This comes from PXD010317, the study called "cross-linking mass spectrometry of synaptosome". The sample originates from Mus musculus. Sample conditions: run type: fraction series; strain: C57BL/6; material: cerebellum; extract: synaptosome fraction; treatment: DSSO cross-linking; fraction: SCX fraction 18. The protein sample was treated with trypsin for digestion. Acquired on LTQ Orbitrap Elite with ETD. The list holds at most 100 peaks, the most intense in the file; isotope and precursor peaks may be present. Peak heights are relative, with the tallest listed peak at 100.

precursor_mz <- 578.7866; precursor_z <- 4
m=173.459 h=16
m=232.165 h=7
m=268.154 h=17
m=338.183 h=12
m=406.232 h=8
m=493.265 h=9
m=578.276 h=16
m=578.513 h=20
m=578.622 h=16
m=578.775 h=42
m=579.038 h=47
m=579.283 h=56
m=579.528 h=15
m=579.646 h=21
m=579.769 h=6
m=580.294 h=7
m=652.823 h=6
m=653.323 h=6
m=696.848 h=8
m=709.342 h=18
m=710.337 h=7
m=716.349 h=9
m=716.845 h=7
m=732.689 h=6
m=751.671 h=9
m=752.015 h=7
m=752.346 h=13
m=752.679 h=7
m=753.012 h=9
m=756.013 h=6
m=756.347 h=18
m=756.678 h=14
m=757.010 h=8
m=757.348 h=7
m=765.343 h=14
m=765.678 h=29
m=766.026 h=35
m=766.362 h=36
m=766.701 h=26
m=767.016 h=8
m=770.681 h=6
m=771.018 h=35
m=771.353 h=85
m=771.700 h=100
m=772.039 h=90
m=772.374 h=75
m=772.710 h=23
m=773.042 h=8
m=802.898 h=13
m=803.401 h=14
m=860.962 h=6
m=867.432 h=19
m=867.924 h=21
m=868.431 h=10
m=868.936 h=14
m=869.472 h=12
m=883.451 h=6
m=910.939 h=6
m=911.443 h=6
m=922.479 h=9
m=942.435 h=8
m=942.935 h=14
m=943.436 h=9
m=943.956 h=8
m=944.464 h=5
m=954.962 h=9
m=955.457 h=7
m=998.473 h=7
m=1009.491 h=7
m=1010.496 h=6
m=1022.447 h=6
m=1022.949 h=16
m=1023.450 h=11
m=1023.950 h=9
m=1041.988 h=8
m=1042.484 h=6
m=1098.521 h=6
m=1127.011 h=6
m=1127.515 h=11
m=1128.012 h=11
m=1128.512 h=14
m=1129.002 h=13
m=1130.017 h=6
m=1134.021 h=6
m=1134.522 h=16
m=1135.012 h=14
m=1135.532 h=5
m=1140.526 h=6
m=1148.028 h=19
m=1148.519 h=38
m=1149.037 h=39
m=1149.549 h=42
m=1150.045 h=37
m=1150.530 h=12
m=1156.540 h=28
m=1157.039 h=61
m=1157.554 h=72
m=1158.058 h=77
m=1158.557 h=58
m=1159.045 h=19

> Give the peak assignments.
  652.823 z13^2
  802.898 z16^2
  867.432 z17^2
  910.939 z18^2
  232.165 c2
  406.232 c4
  493.265 c5
  709.342 c7
  922.479 c9
  1009.491 c10
  716.349 c14^2
  943.956 c19^2
  883.451 z9+H
  579.283 c6-H
  653.323 z13^2+i
  716.845 c14^2+i
  803.401 z16^2+i
  911.443 z18^2+i
  944.464 c19^2+i
  1010.496 c10+i

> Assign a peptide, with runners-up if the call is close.
- TISSSSERGSSPTHSATPVHTSV (prob. 99%)

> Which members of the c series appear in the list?
c2, c4, c5, c7, c9, c10, c14 and c19.

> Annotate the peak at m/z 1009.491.
Peak at m/z 1009.491, assigned c10: the first 10 residues (TISSSSERGS), charge 1+.

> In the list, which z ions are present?
z13, z16, z17 and z18.